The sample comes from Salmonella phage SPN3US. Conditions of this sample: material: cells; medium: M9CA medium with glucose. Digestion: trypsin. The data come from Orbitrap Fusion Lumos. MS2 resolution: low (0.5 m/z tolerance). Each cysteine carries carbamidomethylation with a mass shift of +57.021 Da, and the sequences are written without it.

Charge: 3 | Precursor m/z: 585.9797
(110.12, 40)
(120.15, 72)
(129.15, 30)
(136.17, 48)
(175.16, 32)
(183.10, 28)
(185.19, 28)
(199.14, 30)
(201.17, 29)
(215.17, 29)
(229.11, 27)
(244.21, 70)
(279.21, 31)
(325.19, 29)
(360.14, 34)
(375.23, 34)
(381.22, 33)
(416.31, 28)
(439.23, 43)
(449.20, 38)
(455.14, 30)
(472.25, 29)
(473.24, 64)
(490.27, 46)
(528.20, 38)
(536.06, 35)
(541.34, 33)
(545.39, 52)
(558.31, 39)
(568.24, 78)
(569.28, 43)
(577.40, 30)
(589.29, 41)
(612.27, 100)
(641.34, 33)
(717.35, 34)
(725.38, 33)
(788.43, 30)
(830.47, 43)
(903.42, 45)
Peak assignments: 244.21 -> y2 +PK, 381.22 -> y3 +H, 528.20 -> y4 +F, 641.34 -> y5 +L, 788.43 -> y6 +F, 903.42 -> y7 +D, 279.21 -> b2 +[Acetyl]-HV, 449.20 -> b4 +LG, 612.27 -> b5 +Y, 725.38 -> b6 +L, 558.31 -> b9++ +QDF, 110.12 -> Imm-H, 120.15 -> Imm-F, 136.17 -> Imm-Y
Assignment: [Acetyl]-HVLGYLQDFLFHPK
Est. probability: 0.85
Mods: acetylation on the N-terminus
Chemical formula: C86H122N20O20
Error: +1.6 ppm
Matched intensity: 40%
Backbone bonds with an ion: 10 of 13
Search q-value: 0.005
Residues the ladder does not order: H1-V2, L3-G4, P13-K14